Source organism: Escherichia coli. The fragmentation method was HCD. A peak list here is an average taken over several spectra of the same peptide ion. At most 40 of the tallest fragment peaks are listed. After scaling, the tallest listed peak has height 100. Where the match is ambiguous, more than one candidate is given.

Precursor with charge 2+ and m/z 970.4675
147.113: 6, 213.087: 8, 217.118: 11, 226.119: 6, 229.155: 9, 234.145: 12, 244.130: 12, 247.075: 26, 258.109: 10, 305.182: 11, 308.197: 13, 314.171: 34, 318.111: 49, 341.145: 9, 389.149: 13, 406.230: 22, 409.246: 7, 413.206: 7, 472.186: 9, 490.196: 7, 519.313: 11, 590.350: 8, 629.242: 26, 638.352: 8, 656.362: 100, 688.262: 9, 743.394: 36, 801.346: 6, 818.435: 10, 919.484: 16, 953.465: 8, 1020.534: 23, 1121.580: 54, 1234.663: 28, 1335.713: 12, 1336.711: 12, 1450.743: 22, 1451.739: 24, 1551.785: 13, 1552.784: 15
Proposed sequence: MDAATN[Deamidated]TITTTNNALTASK (confident)
Mods: deamidation on N6
Share of listed intensity explained: 64%
Bonds covered: 16 of 18
Stretches of unproven order: M1-D2
Ions assigned: 147.113 = y1, 234.145 = y2, 305.182 = y3, 406.230 = y4, 519.313 = y5, 590.350 = y6, 818.435 = y8, 919.484 = y9, 1020.534 = y10, 1121.580 = y11, 1234.663 = y12, 1335.713 = y13, 1450.743 = y14, 1551.785 = y15, 247.075 = b2, 318.111 = b3, 389.149 = b4, 490.196 = b5, 217.118 = y2-NH3, 472.186 = b5-H2O, 688.262 = b7-H2O, 801.346 = b8-H2O, 226.119 = int AAT-H2O, 244.130 = int AAT, 258.109 = int DAA, 1336.711 = y13+i, 1451.739 = y14+i, 1552.784 = y15+i